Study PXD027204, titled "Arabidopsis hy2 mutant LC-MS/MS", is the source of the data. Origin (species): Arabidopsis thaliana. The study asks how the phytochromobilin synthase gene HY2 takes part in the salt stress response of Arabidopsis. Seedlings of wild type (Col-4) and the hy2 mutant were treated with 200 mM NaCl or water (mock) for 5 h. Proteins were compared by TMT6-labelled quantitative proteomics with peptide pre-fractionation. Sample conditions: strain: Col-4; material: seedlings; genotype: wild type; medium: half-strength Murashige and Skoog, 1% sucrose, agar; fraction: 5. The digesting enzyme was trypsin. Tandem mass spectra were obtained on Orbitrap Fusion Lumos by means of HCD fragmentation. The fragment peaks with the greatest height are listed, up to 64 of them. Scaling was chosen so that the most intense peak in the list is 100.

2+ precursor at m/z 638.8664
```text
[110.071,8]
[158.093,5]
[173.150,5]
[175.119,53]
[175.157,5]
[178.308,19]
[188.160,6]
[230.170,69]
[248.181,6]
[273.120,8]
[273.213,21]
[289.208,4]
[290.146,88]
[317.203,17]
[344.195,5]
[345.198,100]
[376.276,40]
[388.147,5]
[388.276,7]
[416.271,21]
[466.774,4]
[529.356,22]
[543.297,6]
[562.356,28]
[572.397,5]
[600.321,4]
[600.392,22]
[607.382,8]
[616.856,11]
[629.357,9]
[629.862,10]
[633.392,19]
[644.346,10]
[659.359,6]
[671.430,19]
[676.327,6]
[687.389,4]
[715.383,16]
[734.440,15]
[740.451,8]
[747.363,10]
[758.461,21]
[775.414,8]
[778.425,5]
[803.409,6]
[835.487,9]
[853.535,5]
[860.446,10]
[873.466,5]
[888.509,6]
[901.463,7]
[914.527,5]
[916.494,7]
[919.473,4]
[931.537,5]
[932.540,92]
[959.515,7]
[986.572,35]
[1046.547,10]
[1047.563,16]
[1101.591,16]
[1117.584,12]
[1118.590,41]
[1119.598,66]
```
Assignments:
376.276 → y1
562.356 → y2
633.392 → y3
734.440 → y4
835.487 → y5
932.540 → y6
466.774 → y6^2
345.198 → b1
543.297 → b3
644.346 → b4
715.383 → b5
901.463 → b6
914.527 → y6-H2O
317.203 → a1
687.389 → a5
873.466 → a6
629.862 → p-H2O^2
230.170 → cleaved tag
Leading candidate: (tmt)-DPTTAWK(tmt)
Conf.: 90%
Competing matches: none found
Mods: a TMT 6/10/11-plex tag on the N-terminus and a TMT 6/10/11-plex tag on K7
Molecular formula: C53[13C]8H95N11[15N]2O16
Mass error: -3.6 ppm
Matched intensity: 40%
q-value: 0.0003
Measured neutral mass: 1275.718 Da
Order taken from the database: none
Another precursor seems to contribute: (tmt)-SVLAASIDDR, charge 2, m/z 638.36; its peaks: y1 175.119, y2 290.146, b2 416.271, b3 529.356, b4 600.392, b5 671.430, y6 676.327, y7 747.363, b6 758.461, y8 860.446, y9 959.515, b8 986.572